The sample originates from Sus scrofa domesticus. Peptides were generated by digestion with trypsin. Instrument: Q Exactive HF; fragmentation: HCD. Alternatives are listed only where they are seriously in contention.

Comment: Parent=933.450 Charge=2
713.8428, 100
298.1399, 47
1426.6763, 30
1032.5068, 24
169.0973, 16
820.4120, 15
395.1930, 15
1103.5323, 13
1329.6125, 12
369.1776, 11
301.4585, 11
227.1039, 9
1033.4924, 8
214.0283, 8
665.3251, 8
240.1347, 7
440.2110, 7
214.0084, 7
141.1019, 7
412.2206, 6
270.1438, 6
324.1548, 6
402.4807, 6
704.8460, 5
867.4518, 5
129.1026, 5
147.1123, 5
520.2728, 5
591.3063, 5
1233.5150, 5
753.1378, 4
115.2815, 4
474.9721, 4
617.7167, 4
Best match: AAPAEPPEAPDGTAAGGATSK
Estimated confidence: 90%
Modifications: none; Chemical formula: C78H124N22O31; Theoretical neutral mass: 1864.8803 Da; Intensity explained: 83%; Bonds covered: 9 of 20; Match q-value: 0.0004; Observed mass: 1864.885 Da; Order taken from the database: A1-P3, A4-E5, P7-E8, P10-D11, G12-A14, G16-S20
Peak labels:
y16^2+: 713.8428
int PAE: 298.1399
y16: 1426.6763
y12: 1032.5068
int AP: 169.0973
y10: 820.4120
int PAEP: 395.1930
y13: 1103.5323
y15: 1329.6125
int APAE: 369.1776
int EP: 227.1039
y15^2+: 665.3251
b3: 240.1347
b5: 440.2110
int AP-CO: 141.1019
a5: 412.2206
int EPP: 324.1548
y16-H2O^2+: 704.8460
y1-H2O: 129.1026
y1: 147.1123
y6: 520.2728
y7: 591.3063